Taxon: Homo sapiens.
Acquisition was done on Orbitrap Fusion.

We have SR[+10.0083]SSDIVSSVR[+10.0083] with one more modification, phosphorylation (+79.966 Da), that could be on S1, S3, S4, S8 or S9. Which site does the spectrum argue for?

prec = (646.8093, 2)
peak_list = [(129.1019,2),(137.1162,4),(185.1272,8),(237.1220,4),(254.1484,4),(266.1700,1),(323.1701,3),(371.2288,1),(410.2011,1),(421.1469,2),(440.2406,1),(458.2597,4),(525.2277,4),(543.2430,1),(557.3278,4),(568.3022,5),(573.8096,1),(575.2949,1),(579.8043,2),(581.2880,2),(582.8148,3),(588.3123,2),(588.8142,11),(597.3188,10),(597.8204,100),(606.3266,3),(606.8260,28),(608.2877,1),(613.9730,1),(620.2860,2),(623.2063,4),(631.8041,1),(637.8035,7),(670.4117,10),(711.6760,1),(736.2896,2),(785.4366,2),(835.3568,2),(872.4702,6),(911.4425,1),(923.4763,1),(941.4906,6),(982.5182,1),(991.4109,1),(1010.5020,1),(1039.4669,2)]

For b3 at 421.1469 and y8 at 872.4702, S3 gives a match and placement on S4 gives none. S3, not S1, is consistent with b2 at 254.1484 and y9 at 1039.4669. ion(s): b5 at 623.2063, y6 at 670.4117 and y8 at 872.4702 | fits: S3 | does not fit: S8. With the modification at S3, the peptide reads SR[+10.0083]S[+79.9663]SDIVSSVR[+10.0083].

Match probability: 0.98
Peaks accounted for: {"185.13": "y1", "371.23": "y3", "458.26": "y4", "557.33": "y5", "670.41": "y6", "785.44": "y7", "872.47": "y8", "1039.47": "y9", "254.15": "b2", "421.15": "b3", "623.21": "b5", "736.29": "b6", "835.36": "b7", "941.49": "y9-H3PO4", "237.12": "b2-NH3", "323.17": "b3-H3PO4", "410.20": "b4-H3PO4", "525.23": "b5-H3PO4", "911.44": "b9-H3PO4", "991.41": "b9-H2O", "597.82": "precursor-H3PO4^2", "637.80": "precursor-H2O^2"}